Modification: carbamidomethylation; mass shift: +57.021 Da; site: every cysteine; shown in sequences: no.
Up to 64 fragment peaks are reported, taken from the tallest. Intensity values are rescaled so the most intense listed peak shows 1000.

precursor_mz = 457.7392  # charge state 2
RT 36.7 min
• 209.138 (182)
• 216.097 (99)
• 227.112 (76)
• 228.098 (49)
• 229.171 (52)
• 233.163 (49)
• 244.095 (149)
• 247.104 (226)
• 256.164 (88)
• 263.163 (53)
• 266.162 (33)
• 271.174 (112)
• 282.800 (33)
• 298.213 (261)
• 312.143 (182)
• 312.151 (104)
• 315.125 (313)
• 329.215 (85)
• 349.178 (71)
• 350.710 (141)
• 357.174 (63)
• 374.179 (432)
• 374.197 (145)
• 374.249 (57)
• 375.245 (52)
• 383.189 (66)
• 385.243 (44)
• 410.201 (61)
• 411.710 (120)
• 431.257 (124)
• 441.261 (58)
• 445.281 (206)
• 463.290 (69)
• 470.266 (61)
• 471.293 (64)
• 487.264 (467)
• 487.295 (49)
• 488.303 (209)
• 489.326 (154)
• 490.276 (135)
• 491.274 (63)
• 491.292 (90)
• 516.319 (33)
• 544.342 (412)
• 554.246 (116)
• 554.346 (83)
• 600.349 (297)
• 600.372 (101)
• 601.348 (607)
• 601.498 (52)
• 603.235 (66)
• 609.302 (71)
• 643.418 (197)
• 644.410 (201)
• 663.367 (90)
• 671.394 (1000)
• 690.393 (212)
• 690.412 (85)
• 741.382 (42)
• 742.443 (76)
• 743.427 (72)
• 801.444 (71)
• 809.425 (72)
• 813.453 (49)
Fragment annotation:
y2 +AH: 227.112
y3 +F: 374.179
y4 +L: 487.264
y5 +L: 600.349
y6 +A: 671.394
b3 +DGA: 244.095
b4 +A: 315.125
b5-H2O: 410.201
b8-H2O: 741.382
a3: 216.097
int. AAL: 256.164
int. ALL: 298.213
int. ALLF: 445.281
Best candidate: DGAALLFAH
Conf.: 0.99
Alternative assignments: none in contention
Explained intensity: 38% | Organism: Caulobacter vibrioides | Neutral mass: 913.464 Da | Specificity: one end was not made by the enzyme | Order not shown by the fragments: D1-A3, A8-H9

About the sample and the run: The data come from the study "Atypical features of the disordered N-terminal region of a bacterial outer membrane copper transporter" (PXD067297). Organism: Caulobacter vibrioides NA1000. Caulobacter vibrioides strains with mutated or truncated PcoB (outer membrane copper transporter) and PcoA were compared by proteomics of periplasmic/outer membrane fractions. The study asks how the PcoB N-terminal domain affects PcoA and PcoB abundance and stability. The sample: strain: NA1000; medium: PYE. Protease: trypsin. Data acquired on timsTOF Pro.